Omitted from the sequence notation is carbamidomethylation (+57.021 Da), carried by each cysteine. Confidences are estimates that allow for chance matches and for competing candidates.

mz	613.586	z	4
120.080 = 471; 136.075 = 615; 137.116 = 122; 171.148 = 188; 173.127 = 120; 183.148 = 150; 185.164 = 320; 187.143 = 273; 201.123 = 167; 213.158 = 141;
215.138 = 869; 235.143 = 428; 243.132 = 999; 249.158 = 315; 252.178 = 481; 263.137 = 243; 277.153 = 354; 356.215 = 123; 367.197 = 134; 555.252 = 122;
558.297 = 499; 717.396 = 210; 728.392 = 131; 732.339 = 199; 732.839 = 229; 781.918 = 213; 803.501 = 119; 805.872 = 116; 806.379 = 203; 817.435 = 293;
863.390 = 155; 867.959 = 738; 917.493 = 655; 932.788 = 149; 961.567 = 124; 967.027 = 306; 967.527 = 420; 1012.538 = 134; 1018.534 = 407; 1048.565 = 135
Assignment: LEIYVVTAEGLRPVKEVGMYGK
Conf.: very likely
Lower-ranked matches: none
Modifications: none
Explained intensity: 65%
Backbone bonds with an ion: 10 of 21
From protein: DNA damage-binding protein 1 (DDB1, Q16531)
Residues: 39-60
Protein's organism: Homo sapiens
Neutral mass: 2450.315 Da
Residues the ladder does not order: L1-E2, G10-V17, G18-M19, Y20-K22
Peaks accounted for:
m/z 136.075: imm(Y)
m/z 173.127: internal VT-28
m/z 201.123: internal VT
m/z 215.138: a2
m/z 235.143: internal YV-28
m/z 243.132: b2
m/z 249.158: internal IY-28
m/z 263.137: internal YV
m/z 277.153: internal IY
m/z 356.215: b3
m/z 367.197: y3
m/z 555.252: y5
m/z 717.396: y13(2+)
m/z 781.918: y14(2+)
m/z 817.435: y15(2+)
m/z 867.959: y16(2+)
m/z 917.493: y17(2+)
m/z 967.027: y18(2+)
m/z 967.527: y18(2+)+i
m/z 1018.534: b9
m/z 1048.565: y19(2+)

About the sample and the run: Organism: Homo sapiens. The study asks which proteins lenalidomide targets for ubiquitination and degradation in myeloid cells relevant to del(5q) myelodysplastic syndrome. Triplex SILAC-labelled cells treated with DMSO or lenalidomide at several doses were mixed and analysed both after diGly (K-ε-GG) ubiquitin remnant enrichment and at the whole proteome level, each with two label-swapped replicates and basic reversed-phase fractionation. Sample conditions: extract: whole proteome; method: triplex SILAC (light/medium/heavy), basic reversed-phase fractionation, Q Exactive; silac mix: light lenalidomide 1 uM, medium lenalidomide 10 uM, heavy DMSO; fraction: 23. The peptides come from proteins digested with trypsin. Fragmentation method: HCD.